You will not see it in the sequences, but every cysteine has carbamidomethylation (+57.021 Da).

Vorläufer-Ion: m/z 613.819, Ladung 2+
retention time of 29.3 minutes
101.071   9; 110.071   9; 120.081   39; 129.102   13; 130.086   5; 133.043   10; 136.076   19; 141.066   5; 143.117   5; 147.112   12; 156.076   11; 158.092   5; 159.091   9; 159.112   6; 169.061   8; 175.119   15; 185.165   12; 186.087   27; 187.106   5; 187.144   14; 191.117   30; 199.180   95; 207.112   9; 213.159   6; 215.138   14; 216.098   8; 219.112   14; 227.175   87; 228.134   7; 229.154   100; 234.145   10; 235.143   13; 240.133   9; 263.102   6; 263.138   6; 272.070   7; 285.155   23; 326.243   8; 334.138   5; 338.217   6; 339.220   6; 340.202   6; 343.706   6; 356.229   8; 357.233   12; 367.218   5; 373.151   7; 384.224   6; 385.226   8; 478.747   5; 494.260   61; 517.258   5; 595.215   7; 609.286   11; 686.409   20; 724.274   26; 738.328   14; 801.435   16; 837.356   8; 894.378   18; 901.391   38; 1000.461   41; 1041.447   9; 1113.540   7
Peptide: ILVYEDPYSK
Confidence in the match: high
Formula: C58H87N11O18 | Monoisotopic mass: 1225.6231 Da | Bonds covered: 8 of 9 | Observed mass: 1225.623 Da | Cleavage: one end was not made by the enzyme
Peaks accounted for: 129.102 is y(1)-H2O, 130.086 is y(1)-NH3, 136.076 is imm. Y, 147.112 is y(1), 199.180 is a(2), 227.175 is b(2), 234.145 is y(2), 326.243 is b(3), 494.260 is y(4), 609.286 is y(5), 738.328 is y(6), 901.391 is y(7), 1000.461 is y(8), 1113.540 is y(9)

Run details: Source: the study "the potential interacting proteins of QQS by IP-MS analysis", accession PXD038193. The origin of the sample is Arabidopsis thaliana. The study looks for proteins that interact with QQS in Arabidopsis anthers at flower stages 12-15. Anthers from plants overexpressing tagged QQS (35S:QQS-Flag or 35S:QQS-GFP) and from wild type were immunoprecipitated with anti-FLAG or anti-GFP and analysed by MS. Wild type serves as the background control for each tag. Experimental condition: material: anthers; time: flower stage 12-15; genotype: QQS overexpression (35S:QQS-GFP); extract: anti-GFP immunoprecipitation. Peptides were produced with trypsin as the protease. Precursors were fragmented using HCD; instrument: LTQ.